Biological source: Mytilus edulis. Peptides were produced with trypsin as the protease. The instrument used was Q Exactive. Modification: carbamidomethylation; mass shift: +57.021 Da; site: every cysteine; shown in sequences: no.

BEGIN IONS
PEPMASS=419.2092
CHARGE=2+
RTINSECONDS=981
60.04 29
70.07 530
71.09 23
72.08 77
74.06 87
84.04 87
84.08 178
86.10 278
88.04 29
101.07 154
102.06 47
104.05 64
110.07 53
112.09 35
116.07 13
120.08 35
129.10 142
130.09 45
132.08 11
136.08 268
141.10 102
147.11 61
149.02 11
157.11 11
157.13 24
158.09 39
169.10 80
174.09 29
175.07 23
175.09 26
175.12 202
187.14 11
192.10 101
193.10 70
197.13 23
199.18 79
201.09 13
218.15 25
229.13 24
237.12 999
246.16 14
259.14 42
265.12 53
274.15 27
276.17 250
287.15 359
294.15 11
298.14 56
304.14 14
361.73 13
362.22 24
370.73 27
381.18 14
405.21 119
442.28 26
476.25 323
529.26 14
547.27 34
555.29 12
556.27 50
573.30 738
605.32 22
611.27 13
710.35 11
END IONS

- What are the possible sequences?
  TYPAETR, probability 99%

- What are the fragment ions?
  237.12 a2 | 573.30 y5 | 70.07 Imm-P | 287.15 y5^2 | 476.25 y4 | 136.08 Imm-Y | 276.17 y2 | 175.12 y1 | 405.21 y3 | 141.10 PA-28 internal | 74.06 a1 | 84.04 Imm-E-18 | 169.10 PA internal | 298.14 PAE internal | 265.12 b2 | 556.27 y5-17 | 102.06 Imm-E | 259.14 y2-17 | 158.09 y1-17 | 112.09 Imm-R-17 | 201.09 AE internal | 555.29 y5-18 | 157.11 y1-18

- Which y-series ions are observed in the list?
  y1, y2, y3, y4 and y5.

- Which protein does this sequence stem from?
  EF-hand domain-containing protein (MEDL_61897, A0A8S3UX55), residues 85 to 91.

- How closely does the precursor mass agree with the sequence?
  Compared with the calculated m/z (419.2087), the error amounts to +1.2 ppm.